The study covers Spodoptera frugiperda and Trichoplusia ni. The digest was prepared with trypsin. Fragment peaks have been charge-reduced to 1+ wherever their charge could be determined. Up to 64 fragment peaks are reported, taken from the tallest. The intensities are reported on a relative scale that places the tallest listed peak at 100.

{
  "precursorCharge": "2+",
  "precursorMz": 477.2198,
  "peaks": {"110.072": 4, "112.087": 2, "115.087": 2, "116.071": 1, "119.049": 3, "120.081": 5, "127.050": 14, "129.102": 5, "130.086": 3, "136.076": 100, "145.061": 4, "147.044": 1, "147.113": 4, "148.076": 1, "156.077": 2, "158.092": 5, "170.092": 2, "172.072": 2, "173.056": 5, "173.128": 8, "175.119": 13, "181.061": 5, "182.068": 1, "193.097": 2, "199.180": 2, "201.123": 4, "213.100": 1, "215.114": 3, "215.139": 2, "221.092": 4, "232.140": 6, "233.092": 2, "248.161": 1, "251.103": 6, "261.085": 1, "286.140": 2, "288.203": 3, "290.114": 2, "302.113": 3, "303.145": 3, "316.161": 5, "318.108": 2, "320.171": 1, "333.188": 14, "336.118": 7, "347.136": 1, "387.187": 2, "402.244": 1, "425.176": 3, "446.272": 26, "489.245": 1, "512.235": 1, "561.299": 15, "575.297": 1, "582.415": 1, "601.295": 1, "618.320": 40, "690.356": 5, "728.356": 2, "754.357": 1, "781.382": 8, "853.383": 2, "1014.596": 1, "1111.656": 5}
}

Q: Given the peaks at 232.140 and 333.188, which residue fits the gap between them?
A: The observed gap, 101.048, agrees with the residue mass of threonine (T), 101.048.

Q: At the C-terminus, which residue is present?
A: Arginine, R.

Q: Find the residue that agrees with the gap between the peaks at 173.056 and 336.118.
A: That is a gap of 163.062, so it matches tyrosine (Y) (residue mass 163.063).

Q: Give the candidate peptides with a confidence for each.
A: GDYGDITGR
Probability correct: 99%

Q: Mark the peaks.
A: 112.087 = immonium R-NH3; 136.076 = immonium Y; 145.061 = a2; 158.092 = y1-NH3; 173.056 = b2; 175.119 = y1; 193.097 = internal-YG-CO; 215.114 = y2-NH3; 215.139 = internal-IT; 221.092 = internal-YG; 232.140 = y2; 286.140 = internal-GDI; 316.161 = y3-NH3; 318.108 = b3-H2O; 333.188 = y3; 336.118 = b3; 387.187 = internal-GDIT; 446.272 = y4; 561.299 = y5; 601.295 = y6-NH3; 618.320 = y6; 781.382 = y7

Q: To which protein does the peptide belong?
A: Polypeptide N-acetylgalactosaminyltransferase (SFRICE_023777, A0A2H1WZ65, Spodoptera frugiperda), residues 428 to 436; number of other genes with the same peptide: 1.

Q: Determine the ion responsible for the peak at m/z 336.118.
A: The ion at m/z 336.118 is b3, corresponding to the first 3 residues (GDY), charge 1+.

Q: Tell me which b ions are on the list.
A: b2 and b3.

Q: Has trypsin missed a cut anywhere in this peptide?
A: None were missed.